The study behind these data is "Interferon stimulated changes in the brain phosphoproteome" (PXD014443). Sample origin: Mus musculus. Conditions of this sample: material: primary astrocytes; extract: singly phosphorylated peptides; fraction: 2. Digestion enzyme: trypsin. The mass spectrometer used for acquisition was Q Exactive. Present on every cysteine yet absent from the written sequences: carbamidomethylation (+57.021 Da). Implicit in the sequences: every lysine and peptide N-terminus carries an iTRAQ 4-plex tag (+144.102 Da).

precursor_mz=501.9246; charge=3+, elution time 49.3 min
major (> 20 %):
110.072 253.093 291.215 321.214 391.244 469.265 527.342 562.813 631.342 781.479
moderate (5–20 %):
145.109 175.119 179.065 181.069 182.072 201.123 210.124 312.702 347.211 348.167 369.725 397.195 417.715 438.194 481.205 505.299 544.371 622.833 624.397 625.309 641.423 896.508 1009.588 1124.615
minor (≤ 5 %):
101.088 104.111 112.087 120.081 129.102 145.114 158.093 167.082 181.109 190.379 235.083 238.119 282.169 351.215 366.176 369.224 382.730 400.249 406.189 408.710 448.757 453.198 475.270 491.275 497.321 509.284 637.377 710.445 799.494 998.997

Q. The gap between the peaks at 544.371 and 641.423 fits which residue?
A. The separation is 97.052, consistent with proline (P) at residue mass 97.053.

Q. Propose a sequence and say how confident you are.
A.
1. HDLDAS(ph)PPRK, almost certain

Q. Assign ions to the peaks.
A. immonium H 110.072, immonium R-NH3 112.087, cleaved tag 145.109, b1 282.169, y1 291.215, y4-NH3 2+ 312.702, y4 2+ 321.214, internal-PPR 351.215, y6-H3PO4 2+ 391.244, b2 397.195, y7-H3PO4 2+ 448.757, parent-H3PO4 3+ 469.265, y8-H3PO4 2+ 505.299, y3-NH3 527.342, y3 544.371, y9-H3PO4 2+ 562.813, y4-NH3 624.397, b4 625.309, y4 641.423, y5-H3PO4 710.445, y6-H3PO4 781.479, y7-H3PO4 896.508, y8-H3PO4 1009.588, y9-H3PO4 1124.615

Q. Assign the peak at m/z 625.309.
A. For m/z 625.309, the assignment is b4: the first 4 residues (HDLD), charge 1+.